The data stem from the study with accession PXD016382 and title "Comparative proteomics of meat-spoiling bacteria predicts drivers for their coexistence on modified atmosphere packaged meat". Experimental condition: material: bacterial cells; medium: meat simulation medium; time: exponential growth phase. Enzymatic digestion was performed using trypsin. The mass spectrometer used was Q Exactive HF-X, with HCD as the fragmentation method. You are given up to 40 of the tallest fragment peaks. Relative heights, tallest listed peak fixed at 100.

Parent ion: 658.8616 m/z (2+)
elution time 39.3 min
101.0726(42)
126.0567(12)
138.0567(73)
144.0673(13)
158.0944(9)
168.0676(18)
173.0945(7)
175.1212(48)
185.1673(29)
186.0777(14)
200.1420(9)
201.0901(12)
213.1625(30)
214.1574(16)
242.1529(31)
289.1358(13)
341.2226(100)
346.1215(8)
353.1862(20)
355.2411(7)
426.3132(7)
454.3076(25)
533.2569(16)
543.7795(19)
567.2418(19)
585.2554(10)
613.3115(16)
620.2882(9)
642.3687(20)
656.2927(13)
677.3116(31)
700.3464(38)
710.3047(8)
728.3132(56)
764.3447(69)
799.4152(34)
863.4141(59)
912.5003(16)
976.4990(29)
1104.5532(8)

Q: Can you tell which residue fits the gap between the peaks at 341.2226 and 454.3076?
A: A gap of 113.0850 fits leucine or isoleucine (L/I), residue mass 113.0841.

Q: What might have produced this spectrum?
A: VLQIVSGSPNM[+15.9949]R [very strong, 99%]

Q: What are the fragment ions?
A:
Q immonium	101.0726
y1-NH3	158.0944
y1	175.1212
a2	185.1673
b2	213.1625
int(LQ-CO)	214.1574
int(LQ)	242.1529
b3	341.2226
int(LQI)	355.2411
a4	426.3132
b4	454.3076
y4	533.2569
y10-H2O++	543.7795
y6-CH4SO	613.3115
y5	620.2882
y6	677.3116
y7-CH4SO	700.3464
y7	764.3447
y8-CH4SO	799.4152
y8	863.4141
y9-CH4SO	912.5003
y9	976.4990
y10	1104.5532

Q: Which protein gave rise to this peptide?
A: DUF4479 and tRNA-binding domain-containing protein (KII88_01040, A0AB35FX20, Leuconostoc gelidum), residues 124 to 135; number of other genes with the same peptide: 3.

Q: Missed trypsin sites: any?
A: No missed cleavages.

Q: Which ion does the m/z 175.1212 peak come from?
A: Peak m/z 175.1212 -> y1: the last residue (R), charge 1+.

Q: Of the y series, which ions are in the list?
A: y1, y4, y5, y6, y7, y8, y9 and y10.